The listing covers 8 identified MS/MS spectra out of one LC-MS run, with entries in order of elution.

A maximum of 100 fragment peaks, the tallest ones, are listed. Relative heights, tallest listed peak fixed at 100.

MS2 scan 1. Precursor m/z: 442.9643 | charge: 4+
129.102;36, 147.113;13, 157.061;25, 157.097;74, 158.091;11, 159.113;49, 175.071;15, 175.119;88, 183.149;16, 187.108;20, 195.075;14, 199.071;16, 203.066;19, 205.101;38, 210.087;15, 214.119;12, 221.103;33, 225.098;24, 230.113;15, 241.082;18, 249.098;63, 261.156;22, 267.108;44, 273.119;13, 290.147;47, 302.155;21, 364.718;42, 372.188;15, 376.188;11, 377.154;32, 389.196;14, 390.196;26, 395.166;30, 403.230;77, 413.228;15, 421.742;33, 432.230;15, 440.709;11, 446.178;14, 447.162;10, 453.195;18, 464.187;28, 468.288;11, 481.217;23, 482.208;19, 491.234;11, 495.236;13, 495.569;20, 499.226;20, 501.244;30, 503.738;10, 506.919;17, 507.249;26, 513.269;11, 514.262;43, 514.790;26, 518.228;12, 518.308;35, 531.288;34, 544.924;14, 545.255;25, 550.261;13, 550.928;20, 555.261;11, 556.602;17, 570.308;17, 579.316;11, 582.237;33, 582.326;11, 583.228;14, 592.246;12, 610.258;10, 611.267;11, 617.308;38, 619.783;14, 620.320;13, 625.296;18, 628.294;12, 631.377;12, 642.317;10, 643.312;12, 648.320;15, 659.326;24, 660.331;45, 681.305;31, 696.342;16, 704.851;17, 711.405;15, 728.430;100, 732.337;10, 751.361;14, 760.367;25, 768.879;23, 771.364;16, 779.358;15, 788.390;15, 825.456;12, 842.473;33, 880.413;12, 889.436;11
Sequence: TMQERPHTQEQLDR
Confidence: confident
Also possible: n/a
Labelled peaks:
158.091  y1-NH3
175.119  y1
205.101  a2
273.119  y2-NH3
290.147  y2
403.230  y3
440.709  b7++
491.234  b8++
514.262  y4-NH3
531.288  y4
555.261  b9++
556.602  y13+++
611.267  b10-NH3++
619.783  b10++
642.317  y5-H2O
660.331  y5
696.342  y11-NH3++
704.851  y11++
760.367  y12-NH3++
768.879  y12++
771.364  y6-NH3
788.390  y6
880.413  b7
889.436  y7
Another precursor seems to contribute: EHQSQESVNPIKENK, charge 4, m/z 442.47; its peaks: y1 147.113, y2 261.156, b2 267.108, y3 390.196, b3 395.166, b5 610.258, y5 631.377, y6 728.430, y7 842.473

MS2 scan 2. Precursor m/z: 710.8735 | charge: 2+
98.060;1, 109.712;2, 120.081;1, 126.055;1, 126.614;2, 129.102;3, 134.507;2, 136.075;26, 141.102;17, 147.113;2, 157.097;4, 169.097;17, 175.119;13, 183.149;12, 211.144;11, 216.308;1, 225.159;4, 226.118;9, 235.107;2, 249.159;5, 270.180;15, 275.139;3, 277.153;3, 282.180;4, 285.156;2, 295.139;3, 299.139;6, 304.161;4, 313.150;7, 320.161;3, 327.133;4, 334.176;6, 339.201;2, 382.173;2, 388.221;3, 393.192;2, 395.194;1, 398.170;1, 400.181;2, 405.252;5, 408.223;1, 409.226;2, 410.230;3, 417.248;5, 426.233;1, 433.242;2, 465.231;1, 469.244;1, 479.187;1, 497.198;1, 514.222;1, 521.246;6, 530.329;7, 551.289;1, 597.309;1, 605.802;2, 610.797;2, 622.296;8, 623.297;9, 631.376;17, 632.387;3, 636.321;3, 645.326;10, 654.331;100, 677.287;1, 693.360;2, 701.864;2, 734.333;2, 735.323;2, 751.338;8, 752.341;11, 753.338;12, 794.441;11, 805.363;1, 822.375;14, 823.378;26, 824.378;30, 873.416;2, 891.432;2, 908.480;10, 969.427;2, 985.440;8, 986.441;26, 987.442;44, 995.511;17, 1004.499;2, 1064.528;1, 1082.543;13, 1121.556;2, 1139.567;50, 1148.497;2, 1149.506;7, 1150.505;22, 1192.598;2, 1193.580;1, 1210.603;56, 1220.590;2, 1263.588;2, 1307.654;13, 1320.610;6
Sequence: IPAGSSNYTLLER
Confidence: confident
Also possible: n/a
Labelled peaks:
136.075  Y immonium
141.102  internal-PA-CO
169.097  internal-PA
175.119  y1
183.149  a2
211.144  b2
226.118  internal-PAG
282.180  b3
304.161  y2
313.150  internal-PAGS
339.201  b4
400.181  internal-PAGSS
408.223  b5-H2O
417.248  y3
426.233  b5
514.222  internal-PAGSSN
530.329  y4
605.802  y11++
631.376  y5
645.326  y12-H2O++
654.331  y12++
701.864  p-H2O++
794.441  y6
873.416  b9-H2O
908.480  y7
995.511  y8
1004.499  b10
1064.528  y9-H2O
1082.543  y9
1121.556  y10-H2O
1139.567  y10
1192.598  y11-H2O
1193.580  y11-NH3
1210.603  y11
1307.654  y12

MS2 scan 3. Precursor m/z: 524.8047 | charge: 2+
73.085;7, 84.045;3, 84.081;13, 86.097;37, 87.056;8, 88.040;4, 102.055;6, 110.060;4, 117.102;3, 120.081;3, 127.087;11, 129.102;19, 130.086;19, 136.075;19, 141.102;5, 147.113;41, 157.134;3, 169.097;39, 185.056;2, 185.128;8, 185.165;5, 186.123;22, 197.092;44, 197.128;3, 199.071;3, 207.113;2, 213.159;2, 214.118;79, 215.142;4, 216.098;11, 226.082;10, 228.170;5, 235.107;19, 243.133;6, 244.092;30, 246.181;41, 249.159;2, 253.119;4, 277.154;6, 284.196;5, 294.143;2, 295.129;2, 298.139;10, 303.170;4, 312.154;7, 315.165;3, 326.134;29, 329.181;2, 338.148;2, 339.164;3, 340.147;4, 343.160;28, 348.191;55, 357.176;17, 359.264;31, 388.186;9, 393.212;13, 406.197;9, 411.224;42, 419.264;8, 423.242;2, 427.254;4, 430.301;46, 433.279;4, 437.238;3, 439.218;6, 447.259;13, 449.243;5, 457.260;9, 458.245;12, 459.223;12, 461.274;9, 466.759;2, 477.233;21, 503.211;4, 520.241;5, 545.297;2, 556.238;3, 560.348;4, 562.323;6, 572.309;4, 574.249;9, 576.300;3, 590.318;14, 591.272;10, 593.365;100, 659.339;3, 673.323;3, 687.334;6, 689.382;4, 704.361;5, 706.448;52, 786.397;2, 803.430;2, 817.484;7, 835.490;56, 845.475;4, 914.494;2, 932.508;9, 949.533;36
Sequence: VNELYALVK
Confidence: confident
Also possible: n/a
Labelled peaks:
84.045  E-H2O immonium
84.081  K-NH3 immonium
86.097  L/I immonium
87.056  N immonium
102.055  E immonium
129.102  y1-H2O
130.086  y1-NH3
136.075  Y immonium
147.113  y1
157.134  internal-AL-CO
185.128  internal-AL
185.165  internal-LV-CO
186.123  a2
197.092  b2-NH3
207.113  internal-YA-CO
213.159  internal-LV
214.118  b2
216.098  internal-NE-CO
226.082  internal-NE-H2O
228.170  y2-H2O
235.107  internal-YA
243.133  internal-EL
244.092  internal-NE
246.181  y2
249.159  internal-LY-CO
277.154  internal-LY
284.196  internal-ALV
315.165  a3
326.134  b3-NH3
339.164  internal-NEL-H2O
343.160  b3
348.191  internal-LYA
357.176  internal-NEL
359.264  y3
388.186  internal-ELY-H2O
406.197  internal-ELY
430.301  y4
439.218  b4-NH3
447.259  internal-YALV
461.274  internal-LYAL
466.759  y8-NH3++
477.233  internal-ELYA
520.241  internal-NELY
593.365  y5
673.323  b6-NH3
706.448  y6
786.397  b7-NH3
803.430  b7
817.484  y7-H2O
835.490  y7
932.508  y8-NH3
949.533  y8

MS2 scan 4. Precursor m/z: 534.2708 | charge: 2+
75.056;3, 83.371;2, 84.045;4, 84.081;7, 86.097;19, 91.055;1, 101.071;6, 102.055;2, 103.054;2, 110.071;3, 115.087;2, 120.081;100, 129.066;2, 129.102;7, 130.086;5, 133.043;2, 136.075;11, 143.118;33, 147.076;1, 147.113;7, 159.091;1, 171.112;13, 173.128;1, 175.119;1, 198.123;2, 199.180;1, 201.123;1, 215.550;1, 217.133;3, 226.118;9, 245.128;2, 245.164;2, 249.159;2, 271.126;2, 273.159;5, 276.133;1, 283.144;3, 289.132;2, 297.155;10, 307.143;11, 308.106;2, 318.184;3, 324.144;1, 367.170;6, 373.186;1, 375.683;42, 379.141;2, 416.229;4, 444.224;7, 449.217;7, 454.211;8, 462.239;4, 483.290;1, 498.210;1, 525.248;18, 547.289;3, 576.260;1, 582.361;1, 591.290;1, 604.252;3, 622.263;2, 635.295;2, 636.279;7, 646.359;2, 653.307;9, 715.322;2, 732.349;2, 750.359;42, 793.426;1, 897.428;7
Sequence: GIFPQAFC[+57.0215]K
Confidence: confident
Also possible: n/a
Labelled peaks:
84.045  Q-NH3 immonium
84.081  K-NH3 immonium
86.097  L/I immonium
101.071  Q immonium
120.081  F immonium
129.102  y1-H2O
130.086  y1-NH3
133.043  C(cam) immonium
143.118  a2
147.113  y1
171.112  b2
198.123  internal-PQ-CO
217.133  internal-FP-CO
226.118  internal-PQ
245.128  internal-FP
289.132  y2-H2O
297.155  internal-PQA
307.143  y2
308.106  internal-FC[+57.0215]
318.184  b3
367.170  y6-NH3++
373.186  internal-FPQ
375.683  y6++
379.141  internal-AFC[+57.0215]
444.224  internal-FPQA
449.217  y7++
454.211  y3
525.248  y4
604.252  internal-PQAFC[+57.0215]
636.279  y5-NH3
653.307  y5
750.359  y6
897.428  y7

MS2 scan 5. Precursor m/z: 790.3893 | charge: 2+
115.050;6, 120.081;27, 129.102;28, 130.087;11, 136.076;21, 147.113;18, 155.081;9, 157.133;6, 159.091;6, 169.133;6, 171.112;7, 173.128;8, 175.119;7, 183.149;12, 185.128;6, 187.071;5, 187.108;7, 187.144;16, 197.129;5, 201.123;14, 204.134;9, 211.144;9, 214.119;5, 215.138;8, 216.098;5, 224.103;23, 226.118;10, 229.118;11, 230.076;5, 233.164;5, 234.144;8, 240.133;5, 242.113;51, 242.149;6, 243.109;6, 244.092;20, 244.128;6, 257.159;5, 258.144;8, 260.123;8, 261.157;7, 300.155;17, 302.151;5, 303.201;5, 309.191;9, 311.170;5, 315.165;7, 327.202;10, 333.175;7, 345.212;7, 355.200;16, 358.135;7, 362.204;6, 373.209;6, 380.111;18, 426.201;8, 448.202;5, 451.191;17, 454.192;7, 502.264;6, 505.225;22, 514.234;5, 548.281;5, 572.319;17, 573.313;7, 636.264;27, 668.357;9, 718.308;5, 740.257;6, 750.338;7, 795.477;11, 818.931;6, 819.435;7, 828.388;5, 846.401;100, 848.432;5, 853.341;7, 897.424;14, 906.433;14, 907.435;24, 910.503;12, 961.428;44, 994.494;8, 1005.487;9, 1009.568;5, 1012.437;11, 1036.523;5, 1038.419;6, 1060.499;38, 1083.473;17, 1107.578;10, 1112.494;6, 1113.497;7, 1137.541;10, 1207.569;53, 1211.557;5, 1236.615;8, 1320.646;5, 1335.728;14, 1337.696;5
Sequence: GTTIFVDPIMGDEGK
Confidence: confident
Also possible: n/a
Labelled peaks:
120.081  F immonium
129.102  y1-H2O
130.087  y1-NH3
147.113  y1
187.108  y2-NH3
204.134  y2
242.113  b3-H2O
260.123  b3
302.151  internal-IMG
315.165  y3-H2O
333.175  y3
345.212  a4
355.200  b4-H2O
362.204  internal-TIF
373.209  b4
448.202  y4
502.264  b5-H2O
505.225  y5
514.234  internal-PIMGD
636.264  y6
828.388  y8-H2O
846.401  y8
961.428  y9
1060.499  y10
1207.569  y11
1320.646  y12

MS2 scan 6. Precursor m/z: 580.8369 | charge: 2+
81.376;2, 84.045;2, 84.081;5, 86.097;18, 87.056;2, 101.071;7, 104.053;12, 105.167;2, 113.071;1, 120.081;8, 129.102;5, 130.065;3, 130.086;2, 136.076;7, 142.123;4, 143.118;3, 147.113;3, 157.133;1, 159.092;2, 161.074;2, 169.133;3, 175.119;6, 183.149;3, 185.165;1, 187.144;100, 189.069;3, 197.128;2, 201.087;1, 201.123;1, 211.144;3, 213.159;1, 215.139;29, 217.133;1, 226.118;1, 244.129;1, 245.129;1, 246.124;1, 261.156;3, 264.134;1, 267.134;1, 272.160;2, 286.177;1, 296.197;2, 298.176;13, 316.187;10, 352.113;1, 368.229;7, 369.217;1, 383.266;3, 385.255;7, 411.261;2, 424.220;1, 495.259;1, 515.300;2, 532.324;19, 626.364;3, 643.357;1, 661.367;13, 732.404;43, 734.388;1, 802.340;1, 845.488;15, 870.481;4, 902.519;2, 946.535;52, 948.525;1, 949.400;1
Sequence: TITIAEFPIR
Confidence: confident
Also possible: n/a
Labelled peaks:
84.045  E-H2O immonium
86.097  L/I immonium
120.081  F immonium
175.119  y1
183.149  internal-PI-CO
187.144  a2
197.128  b2-H2O
201.087  internal-AE
211.144  internal-PI
215.139  b2
217.133  internal-FP-CO
245.129  internal-FP
286.177  internal-TIA
298.176  b3-H2O
316.187  b3
368.229  y3-NH3
385.255  y3
411.261  b4-H2O
515.300  y4-NH3
532.324  y4
643.357  y5-H2O
661.367  y5
732.404  y6
845.488  y7
946.535  y8

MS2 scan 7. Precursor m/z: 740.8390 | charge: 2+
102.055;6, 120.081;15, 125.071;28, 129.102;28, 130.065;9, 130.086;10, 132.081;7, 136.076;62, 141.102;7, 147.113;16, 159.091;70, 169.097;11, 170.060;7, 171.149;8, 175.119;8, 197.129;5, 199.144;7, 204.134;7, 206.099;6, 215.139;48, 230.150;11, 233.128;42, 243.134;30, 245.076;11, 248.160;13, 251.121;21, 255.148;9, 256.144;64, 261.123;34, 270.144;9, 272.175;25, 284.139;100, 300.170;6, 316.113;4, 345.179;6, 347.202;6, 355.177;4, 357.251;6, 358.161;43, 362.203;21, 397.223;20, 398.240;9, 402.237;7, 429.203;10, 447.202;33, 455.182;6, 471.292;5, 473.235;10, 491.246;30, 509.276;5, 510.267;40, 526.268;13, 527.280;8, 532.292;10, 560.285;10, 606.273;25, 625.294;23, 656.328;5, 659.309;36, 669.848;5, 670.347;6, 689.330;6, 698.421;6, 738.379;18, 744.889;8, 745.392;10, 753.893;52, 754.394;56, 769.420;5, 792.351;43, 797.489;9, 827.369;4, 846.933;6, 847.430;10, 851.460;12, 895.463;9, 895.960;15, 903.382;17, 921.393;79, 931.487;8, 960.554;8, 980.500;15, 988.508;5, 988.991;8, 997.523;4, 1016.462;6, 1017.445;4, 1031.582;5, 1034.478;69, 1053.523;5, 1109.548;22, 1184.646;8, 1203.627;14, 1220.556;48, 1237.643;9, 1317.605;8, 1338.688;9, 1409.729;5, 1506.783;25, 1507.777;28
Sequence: YPWIEWDENTK
Confidence: confident
Also possible: n/a
Labelled peaks:
102.055  E immonium
129.102  y1-H2O
130.086  y1-NH3
136.076  Y immonium
147.113  y1
159.091  W immonium
230.150  y2-H2O
233.128  a2
248.160  y2
261.123  b2
345.179  y3-NH3
362.203  y3
397.223  internal-PWI
447.202  b3
473.235  y4-H2O
491.246  y4
526.268  internal-PWIE
532.292  a4
560.285  b4
606.273  y5
659.309  y10++
689.330  b5
792.351  y6
827.369  internal-PWIEWD
903.382  y7-H2O
921.393  y7
1016.462  y8-H2O
1017.445  y8-NH3
1034.478  y8
1220.556  y9
1317.605  y10
Another precursor seems to contribute: LEDAPWPATKEELIDYATR, charge 3, m/z 740.04; its peaks: y1 175.119, b2 243.134, y3 347.202, b3 358.161, y4 510.267, y5 625.294, y6 738.379, y7 851.460, y8 980.500, y9 1109.548, y10 1237.643, y11 1338.688, y12 1409.729, y13 1506.783

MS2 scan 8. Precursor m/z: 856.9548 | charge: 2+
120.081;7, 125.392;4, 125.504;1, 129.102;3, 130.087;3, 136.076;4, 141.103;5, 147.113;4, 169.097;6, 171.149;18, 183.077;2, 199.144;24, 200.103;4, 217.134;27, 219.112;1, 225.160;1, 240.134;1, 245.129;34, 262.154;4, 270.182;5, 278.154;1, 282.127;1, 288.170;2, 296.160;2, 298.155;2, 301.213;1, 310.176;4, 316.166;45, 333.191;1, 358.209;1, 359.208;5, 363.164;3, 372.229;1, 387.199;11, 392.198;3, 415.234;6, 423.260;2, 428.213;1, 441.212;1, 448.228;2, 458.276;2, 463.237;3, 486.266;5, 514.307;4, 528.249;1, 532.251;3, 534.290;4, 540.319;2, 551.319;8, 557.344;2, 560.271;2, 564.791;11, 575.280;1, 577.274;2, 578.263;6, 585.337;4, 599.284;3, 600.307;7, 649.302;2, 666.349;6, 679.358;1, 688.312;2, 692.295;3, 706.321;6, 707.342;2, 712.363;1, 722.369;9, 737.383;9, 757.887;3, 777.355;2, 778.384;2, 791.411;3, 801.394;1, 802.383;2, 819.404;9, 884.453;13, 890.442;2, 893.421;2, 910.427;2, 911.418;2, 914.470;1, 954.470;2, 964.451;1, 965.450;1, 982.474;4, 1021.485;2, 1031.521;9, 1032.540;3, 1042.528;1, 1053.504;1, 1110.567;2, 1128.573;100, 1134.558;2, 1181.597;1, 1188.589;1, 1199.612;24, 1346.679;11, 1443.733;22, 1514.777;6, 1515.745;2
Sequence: VVAPFAPFFADQLYK
Confidence: confident
Also possible: n/a
Labelled peaks:
120.081  F immonium
129.102  y1-H2O
130.087  y1-NH3
136.076  Y immonium
141.103  internal-AP-CO
147.113  y1
169.097  internal-AP
171.149  a2
199.144  b2
217.134  internal-PF-CO
219.112  internal-FA
245.129  internal-PF
270.182  b3
310.176  y2
316.166  internal-APF
392.198  internal-PFF
415.234  internal-VAPF
423.260  y3
428.213  internal-ADQL
463.237  internal-FAPF
514.307  b5
534.290  y4-NH3
551.319  y4
557.344  a6
564.791  y9++
578.263  internal-PFFAD
585.337  b6
600.307  y10++
666.349  y5
706.321  internal-PFFADQ
722.369  y12++
737.383  y6
757.887  y13++
884.453  y7
1031.521  y8
1110.567  y9-H2O
1128.573  y9
1181.597  y10-H2O
1199.612  y10
1346.679  y11
1443.733  y12
1514.777  y13

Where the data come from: The sample was obtained from Segatella baroniae B14. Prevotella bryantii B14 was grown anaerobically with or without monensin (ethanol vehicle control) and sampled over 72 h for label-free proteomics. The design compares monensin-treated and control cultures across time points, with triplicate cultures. Protein extraction, SDS-PAGE, in-gel tryptic digest, STAGE tips; nano-LC (C18, 110 min gradient) on Q Exactive HF-X, label-free quantification with MaxQuant. The sample: strain: B14; material: cells; medium: M2-B. Digestion enzyme: trypsin. How were the ions fragmented? By HCD.